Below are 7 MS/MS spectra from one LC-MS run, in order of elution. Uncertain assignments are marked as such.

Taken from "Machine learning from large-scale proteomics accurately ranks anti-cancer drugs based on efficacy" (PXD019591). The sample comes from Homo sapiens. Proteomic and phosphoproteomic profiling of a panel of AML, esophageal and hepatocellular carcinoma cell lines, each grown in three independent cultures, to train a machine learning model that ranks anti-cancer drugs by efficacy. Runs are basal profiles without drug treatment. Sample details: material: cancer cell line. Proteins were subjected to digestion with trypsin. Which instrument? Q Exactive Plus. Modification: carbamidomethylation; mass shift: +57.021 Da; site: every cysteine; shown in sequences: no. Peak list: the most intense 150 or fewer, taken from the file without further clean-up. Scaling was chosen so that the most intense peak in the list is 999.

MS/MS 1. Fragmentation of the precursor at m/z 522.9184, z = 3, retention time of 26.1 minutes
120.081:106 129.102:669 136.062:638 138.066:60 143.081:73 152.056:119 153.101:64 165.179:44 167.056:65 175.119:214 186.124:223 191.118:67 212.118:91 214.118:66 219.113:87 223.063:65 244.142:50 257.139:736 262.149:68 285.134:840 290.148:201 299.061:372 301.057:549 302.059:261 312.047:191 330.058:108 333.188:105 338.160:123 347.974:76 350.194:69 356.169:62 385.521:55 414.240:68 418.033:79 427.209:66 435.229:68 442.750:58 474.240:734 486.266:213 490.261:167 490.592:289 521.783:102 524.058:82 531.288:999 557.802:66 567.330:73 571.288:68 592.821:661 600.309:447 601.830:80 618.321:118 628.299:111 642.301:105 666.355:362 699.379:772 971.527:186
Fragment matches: 531.288 y5+; 285.134 b2+; 699.379 y7-H3PO4+; 257.139 a2+; 592.821 y13-H3PO4++; 600.309 y6-H3PO4+; 666.355 y14-H3PO4++; 490.592 parent-H3PO4+++ iso1; 186.124 int(GK); 175.119 y1+; 486.266 y10-H3PO4++; 290.148 int(FAA); 971.527 y10-H3PO4+; 490.261 parent-H3PO4+++; 338.160 b3-H2O+; 120.081 imm(F); 333.188 y3+; 642.301 b7+; 219.113 int(FA); 143.081 int(AA); 350.194 y7-H3PO4++; 435.229 b9++; 414.240 y8-H3PO4++; 262.149 y2+; 191.118 int(FA-CO); 214.118 int(AAA); 427.209 b4+; 356.169 b3+; 442.750 y9-H3PO4++; 244.142 y2-H2O+
Putative peptide: HFAAASGKVS[Phospho]PTASR (confidence 0.99)

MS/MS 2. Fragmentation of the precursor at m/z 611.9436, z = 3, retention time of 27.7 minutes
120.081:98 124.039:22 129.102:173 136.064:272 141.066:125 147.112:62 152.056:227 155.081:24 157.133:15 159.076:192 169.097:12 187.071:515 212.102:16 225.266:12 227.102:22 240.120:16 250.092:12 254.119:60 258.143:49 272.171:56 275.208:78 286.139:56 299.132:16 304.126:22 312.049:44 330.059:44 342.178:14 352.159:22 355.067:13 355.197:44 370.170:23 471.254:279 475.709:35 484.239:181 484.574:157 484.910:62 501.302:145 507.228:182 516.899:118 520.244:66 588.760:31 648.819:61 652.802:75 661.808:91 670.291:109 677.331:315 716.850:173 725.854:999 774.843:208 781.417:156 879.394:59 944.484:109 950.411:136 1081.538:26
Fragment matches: 725.854 y15-H3PO4++; 187.071 b2+; 677.331 y14-H3PO4++; 774.843 y15++; 159.076 a2+; 507.228 int(PGGSAH); 129.102 y1-H2O+; 781.417 y8-H3PO4+; 501.302 y4+; 516.899 y15+++; 944.484 y9-H3PO4+; 275.208 y2+; 147.112 y1+; 648.819 y13-H3PO4++; 879.394 y8+; 286.139 b3+; 258.143 a3+; 355.197 int(PEK); 1081.538 y10-H3PO4+; 155.081 int(PG); 370.170 int(PGGSA); 227.102 int(PE); 212.102 int(PGG); 299.132 int(PGGS)
Putative peptide: GEVPGGSAHYGGPS[Phospho]PEKK (confidence 0.99)

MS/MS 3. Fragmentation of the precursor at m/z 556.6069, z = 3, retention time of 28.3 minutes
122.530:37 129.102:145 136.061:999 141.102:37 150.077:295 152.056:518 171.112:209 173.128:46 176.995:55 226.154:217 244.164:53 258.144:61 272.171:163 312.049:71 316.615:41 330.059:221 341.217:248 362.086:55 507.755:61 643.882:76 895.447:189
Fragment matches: 341.217 y3+; 226.154 y2-H2O+; 171.112 y3++; 895.447 y9+; 129.102 y1-H2O+; 244.164 y2+
Putative peptide: T[Phospho]PPAPKTPPSSGEPPK (confidence 0.40); or TPPAPKT[Phospho]PPSSGEPPK (confidence 0.20)

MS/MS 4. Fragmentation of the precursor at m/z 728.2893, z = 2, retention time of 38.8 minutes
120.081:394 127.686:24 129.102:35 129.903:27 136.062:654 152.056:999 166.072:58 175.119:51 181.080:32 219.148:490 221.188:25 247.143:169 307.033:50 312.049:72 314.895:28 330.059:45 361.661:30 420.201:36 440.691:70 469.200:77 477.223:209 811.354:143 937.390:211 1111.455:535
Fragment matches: 1111.455 y13-H3PO4+; 219.148 a2+; 120.081 imm(F); 937.390 y11-H3PO4+; 477.223 y5+; 247.143 b2+; 811.354 y9+; 469.200 y11-H3PO4++; 440.691 y10-H3PO4++; 175.119 y1+; 420.201 y4+
Putative peptide: FVSSGS[Phospho]GGGYGGGMR (confidence 0.99)

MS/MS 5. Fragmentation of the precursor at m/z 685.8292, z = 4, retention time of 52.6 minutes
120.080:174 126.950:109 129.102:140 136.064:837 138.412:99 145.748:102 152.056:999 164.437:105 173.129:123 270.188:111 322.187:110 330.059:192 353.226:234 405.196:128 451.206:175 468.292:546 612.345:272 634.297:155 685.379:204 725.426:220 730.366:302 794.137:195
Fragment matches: 730.366 b6-H3PO4+; 353.226 b3-H3PO4+; 451.206 b3+; 129.102 y1-H2O+; 405.196 y3+; 270.188 b2+
Putative peptide: RIT[Phospho]PLS[Phospho]LQTQGSSHETLNIVEEK (confidence 0.30); or RIT[Phospho]PLSLQTQGSS[Phospho]HETLNIVEEK (confidence 0.10); or RIT[Phospho]PLSLQTQGS[Phospho]SHETLNIVEEK (confidence 0.10); or RIT[Phospho]PLSLQTQGSSHET[Phospho]LNIVEEK (confidence 0.05)

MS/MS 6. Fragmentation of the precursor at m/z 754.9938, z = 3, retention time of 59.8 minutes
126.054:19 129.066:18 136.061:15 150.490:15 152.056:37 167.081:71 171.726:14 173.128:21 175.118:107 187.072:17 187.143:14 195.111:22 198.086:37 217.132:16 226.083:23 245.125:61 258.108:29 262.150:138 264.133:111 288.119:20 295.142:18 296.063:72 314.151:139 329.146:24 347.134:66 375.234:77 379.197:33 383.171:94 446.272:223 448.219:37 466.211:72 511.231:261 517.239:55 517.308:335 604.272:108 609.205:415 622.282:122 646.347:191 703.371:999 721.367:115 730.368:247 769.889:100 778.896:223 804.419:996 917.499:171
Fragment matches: 703.371 y7+; 804.419 y8+; 609.205 b6-H3PO4+; 517.308 y5+; 730.368 y15++; 446.272 y4+; 778.896 y16++; 646.347 y6+; 917.499 y9+; 262.150 y2+; 721.367 y15-H2O++; 175.118 y1+; 769.889 y16-H2O++; 375.234 y3+; 296.063 b3+; 245.125 y2-NH3+; 198.086 b3-H3PO4+; 379.197 int(PPPS); 258.108 int(GEA); 329.146 int(GEAA); 195.111 int(PP); 288.119 int(TGE); 295.142 b4-H3PO4+; 129.066 b2+; 187.072 int(GE)
Putative peptide: AGS[Phospho]PFS[Phospho]PPPSSSSLTGEAAISR (confidence 0.90)

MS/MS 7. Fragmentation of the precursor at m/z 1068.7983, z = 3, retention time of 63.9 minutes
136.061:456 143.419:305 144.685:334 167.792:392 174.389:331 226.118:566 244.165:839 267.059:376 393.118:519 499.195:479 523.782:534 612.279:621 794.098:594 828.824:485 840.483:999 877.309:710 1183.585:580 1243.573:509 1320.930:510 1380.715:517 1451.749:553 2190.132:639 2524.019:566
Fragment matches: 840.483 b8+; 244.165 y2+; 612.279 int(PWEGAA); 1451.749 b14+; 1380.715 b13+
Putative peptide: KPSLVSDLPWEGAAPQSPSFS[Phospho]GSEDSGS[Phospho]PK (confidence 0.15); or KPSLVSDLPWEGAAPQSPS[Phospho]FSGSEDSGS[Phospho]PK (confidence 0.05); or KPSLVSDLPWEGAAPQSPSFSGS[Phospho]EDSGS[Phospho]PK (confidence 0.05); or KPSLVSDLPWEGAAPQSPSFS[Phospho]GSEDS[Phospho]GSPK (confidence 0.05)